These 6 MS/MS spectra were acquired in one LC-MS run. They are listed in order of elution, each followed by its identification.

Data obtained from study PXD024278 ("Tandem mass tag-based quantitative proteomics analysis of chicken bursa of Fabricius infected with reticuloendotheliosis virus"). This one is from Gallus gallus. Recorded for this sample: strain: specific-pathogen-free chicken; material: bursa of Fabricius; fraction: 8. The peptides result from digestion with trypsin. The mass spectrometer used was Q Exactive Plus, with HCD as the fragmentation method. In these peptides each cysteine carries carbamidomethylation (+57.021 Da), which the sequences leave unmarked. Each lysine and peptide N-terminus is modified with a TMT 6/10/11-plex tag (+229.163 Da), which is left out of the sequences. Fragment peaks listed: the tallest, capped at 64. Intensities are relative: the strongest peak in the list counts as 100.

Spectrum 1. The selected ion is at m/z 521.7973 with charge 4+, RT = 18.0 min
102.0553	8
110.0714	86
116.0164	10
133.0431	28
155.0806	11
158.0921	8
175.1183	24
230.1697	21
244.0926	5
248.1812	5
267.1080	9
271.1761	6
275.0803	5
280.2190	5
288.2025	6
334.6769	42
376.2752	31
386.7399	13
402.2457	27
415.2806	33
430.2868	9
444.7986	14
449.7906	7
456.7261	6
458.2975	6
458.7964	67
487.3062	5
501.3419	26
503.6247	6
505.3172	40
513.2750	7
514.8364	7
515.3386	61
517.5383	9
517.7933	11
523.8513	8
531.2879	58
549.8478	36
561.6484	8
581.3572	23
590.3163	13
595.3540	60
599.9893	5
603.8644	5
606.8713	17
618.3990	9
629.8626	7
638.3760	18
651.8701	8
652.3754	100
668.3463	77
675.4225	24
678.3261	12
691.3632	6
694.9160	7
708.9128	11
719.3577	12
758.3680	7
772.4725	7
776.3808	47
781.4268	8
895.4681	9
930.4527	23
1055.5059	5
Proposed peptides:
#1 KLESLCNIHENIR [0.99]
Elemental formula: C84[13C]8H156N24[15N]2O26S
Share of listed intensity explained: 62%
Assignments:
102.0553	Imm-E
110.0714	Imm-H
133.0431	Imm-C(cam)
158.0921	y1-NH3
175.1183	y1
230.1697	cleaved tag
244.0926	int(EN)
267.1080	int(HE)
271.1761	y2-NH3
275.0803	int(CN)
288.2025	y2
334.6769	y5++
402.2457	y3
415.2806	b3++
449.7906	b4-H2O++
458.7964	b4++
513.2750	y4-H2O
515.3386	b5++
517.5383	prec-NH3++++
517.7933	prec-NH3++++ iso1
531.2879	y4
561.6484	b10+++
595.3540	b6++
652.3754	b7++
668.3463	y5
708.9128	b8++
781.4268	y6
895.4681	y7
1055.5059	y8

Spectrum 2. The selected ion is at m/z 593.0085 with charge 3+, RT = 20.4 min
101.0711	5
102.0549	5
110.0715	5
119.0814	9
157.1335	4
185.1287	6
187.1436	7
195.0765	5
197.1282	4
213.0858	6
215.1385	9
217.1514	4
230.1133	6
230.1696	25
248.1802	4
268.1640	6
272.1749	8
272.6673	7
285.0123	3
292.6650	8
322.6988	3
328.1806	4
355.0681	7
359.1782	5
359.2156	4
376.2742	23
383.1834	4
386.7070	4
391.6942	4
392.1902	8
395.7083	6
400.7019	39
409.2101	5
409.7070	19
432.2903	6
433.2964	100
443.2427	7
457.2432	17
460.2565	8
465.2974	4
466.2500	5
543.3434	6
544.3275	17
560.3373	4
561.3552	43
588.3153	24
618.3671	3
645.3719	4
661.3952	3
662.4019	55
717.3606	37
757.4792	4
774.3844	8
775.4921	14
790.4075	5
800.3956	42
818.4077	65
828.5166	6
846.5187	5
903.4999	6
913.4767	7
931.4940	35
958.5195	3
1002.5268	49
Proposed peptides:
#1 ETQETLALTQGK [0.99]
Elemental formula: C71[13C]8H135N17[15N]2O26
Share of listed intensity explained: 75%
Protein's organism: Gallus gallus
Assignments:
101.0711	Imm-Q
102.0549	Imm-E
157.1335	int(LA-CO)
185.1287	int(LA)
187.1436	int(TL-CO)
197.1282	int(TL-H2O)
215.1385	int(TL)
217.1514	y2++
230.1133	int(TQ)
230.1696	cleaved tag
272.6673	y3-NH3++
322.6988	y4-H2O++
359.2156	b1
376.2742	y1
433.2964	y2
460.2565	b2
543.3434	y3-H2O
544.3275	y3-NH3
561.3552	y3
588.3153	b3
645.3719	y4-NH3
662.4019	y4
717.3606	b4
757.4792	y5-H2O
775.4921	y5
790.4075	a5
800.3956	b5-H2O
818.4077	b5
828.5166	y6-H2O
846.5187	y6
903.4999	a6
913.4767	b6-H2O
931.4940	b6
1002.5268	b7

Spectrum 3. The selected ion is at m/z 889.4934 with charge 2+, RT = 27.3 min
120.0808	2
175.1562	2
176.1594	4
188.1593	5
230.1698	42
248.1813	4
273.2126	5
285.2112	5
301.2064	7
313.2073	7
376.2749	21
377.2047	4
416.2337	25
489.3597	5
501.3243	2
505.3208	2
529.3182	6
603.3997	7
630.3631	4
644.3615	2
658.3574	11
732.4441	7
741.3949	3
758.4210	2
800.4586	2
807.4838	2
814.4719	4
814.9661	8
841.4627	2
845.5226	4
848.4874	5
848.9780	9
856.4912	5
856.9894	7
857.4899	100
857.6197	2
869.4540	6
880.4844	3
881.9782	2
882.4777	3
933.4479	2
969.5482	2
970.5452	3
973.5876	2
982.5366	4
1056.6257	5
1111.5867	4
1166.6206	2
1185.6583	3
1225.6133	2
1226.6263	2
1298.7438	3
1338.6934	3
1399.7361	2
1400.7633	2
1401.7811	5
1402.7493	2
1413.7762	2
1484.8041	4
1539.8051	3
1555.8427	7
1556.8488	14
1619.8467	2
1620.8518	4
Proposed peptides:
#1 ADLEM[Oxidation]QIENLK [0.99]
Elemental formula: C71[13C]8H134N16[15N]2O25S
Share of listed intensity explained: 66%
Assignments:
230.1698	cleaved tag
273.2126	a1
301.2064	b1
376.2749	y1
416.2337	b2
489.3597	y2
501.3243	a3
529.3182	b3
603.3997	y3
630.3631	a4
658.3574	b4
732.4441	y4
741.3949	b5-CH4SO
845.5226	y5
857.4899	prec-CH4SO++
869.4540	b6-CH4SO
880.4844	prec-H2O++
933.4479	b6
973.5876	y6
982.5366	b7-CH4SO
1056.6257	y7-CH4SO
1111.5867	b8-CH4SO
1185.6583	y8-CH4SO
1298.7438	y9-CH4SO
1413.7762	y10-CH4SO

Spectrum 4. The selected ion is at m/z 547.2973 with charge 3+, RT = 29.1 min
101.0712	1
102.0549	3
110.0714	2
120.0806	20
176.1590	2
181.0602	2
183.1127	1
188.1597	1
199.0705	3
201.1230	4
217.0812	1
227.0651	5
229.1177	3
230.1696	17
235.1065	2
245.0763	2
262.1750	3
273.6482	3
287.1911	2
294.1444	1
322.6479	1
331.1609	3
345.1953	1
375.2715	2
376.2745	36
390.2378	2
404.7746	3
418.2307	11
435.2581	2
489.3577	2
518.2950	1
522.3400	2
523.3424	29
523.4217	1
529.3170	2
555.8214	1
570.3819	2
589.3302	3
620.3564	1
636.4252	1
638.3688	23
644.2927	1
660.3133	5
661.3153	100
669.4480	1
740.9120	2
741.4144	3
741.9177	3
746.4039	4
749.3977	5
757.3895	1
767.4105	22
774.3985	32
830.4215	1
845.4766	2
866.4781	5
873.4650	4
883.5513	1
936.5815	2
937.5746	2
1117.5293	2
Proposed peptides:
#1 GMQDLVEDFK [0.99]
Elemental formula: C67[13C]8H120N14[15N]2O22S
Share of listed intensity explained: 84%
Protein's organism: Homo sapiens
Assignments:
101.0712	Imm-Q
102.0549	Imm-E
120.0806	Imm-F
201.1230	int(DL-CO)
217.0812	int(ED-CO)
227.0651	int(ED-H2O)
229.1177	int(DL)
230.1696	cleaved tag
245.0763	int(ED)
262.1750	y2++
287.1911	b1
376.2745	y1
390.2378	a2
418.2307	b2
518.2950	a3
523.3424	y2
620.3564	y3-H2O
638.3688	y3
644.2927	b4-NH3
661.3153	b4
746.4039	a5
749.3977	y4-H2O
767.4105	y4
774.3985	b5
845.4766	a6
866.4781	y5
873.4650	b6
1117.5293	b8

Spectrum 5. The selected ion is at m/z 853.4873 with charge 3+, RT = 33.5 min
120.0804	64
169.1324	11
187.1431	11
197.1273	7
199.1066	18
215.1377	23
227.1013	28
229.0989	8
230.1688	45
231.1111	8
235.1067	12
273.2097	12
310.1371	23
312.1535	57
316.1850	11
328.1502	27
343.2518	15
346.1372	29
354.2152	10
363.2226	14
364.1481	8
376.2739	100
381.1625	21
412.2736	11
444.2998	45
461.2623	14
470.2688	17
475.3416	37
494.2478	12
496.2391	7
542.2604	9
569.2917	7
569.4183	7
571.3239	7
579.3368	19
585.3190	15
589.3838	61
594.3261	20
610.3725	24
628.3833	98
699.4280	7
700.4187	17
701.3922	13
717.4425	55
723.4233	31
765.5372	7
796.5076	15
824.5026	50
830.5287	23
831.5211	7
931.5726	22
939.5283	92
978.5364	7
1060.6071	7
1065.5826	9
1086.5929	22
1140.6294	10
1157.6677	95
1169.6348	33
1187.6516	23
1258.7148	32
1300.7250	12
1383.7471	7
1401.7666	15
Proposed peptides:
#1 LTPSPVDFTITPETLQNVK [0.99]
Elemental formula: C111[13C]8H194N24[15N]2O35
Share of listed intensity explained: 83%
Protein's organism: Gallus gallus
Assignments:
120.0804	Imm-F
169.1324	int(PV-CO)
187.1431	int(TI-CO)
197.1273	int(PV)
199.1066	int(TP)
215.1377	int(TI)
227.1013	int(PE)
230.1688	cleaved tag
310.1371	int(TPE-H2O)
312.1535	int(PVD)
316.1850	int(TIT)
328.1502	int(TPE)
343.2518	b1
346.1372	int(DFT-H2O)
364.1481	int(DFT)
376.2739	y1
444.2998	b2
475.3416	y2
496.2391	int(PSPVD)
569.2917	int(PETLQ)
579.3368	y8++
589.3838	y3
610.3725	b4-H2O
628.3833	b4
699.4280	y4-H2O
700.4187	y4-NH3
717.4425	y4
796.5076	a6
824.5026	b6
830.5287	y5
931.5726	y6
939.5283	b7
1060.6071	y7
1086.5929	b8
1140.6294	y8-NH3
1157.6677	y8
1169.6348	b9-H2O
1187.6516	b9
1258.7148	y9
1300.7250	b10
1401.7666	b11

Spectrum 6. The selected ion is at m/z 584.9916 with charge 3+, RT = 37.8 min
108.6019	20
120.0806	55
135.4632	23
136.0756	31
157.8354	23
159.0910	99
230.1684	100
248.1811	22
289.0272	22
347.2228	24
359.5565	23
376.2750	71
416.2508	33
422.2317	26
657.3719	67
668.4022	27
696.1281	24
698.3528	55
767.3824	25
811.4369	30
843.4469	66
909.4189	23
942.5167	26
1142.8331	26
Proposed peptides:
#1 DIGAAWVILGHSER [0.90]
Elemental formula: C76[13C]4H126N21[15N]O22
Share of listed intensity explained: 47%
Protein's organism: Gallus gallus
Assignments:
159.0910	Imm-W
230.1684	cleaved tag
657.3719	b5
698.3528	y6
811.4369	y7
843.4469	b6
942.5167	b7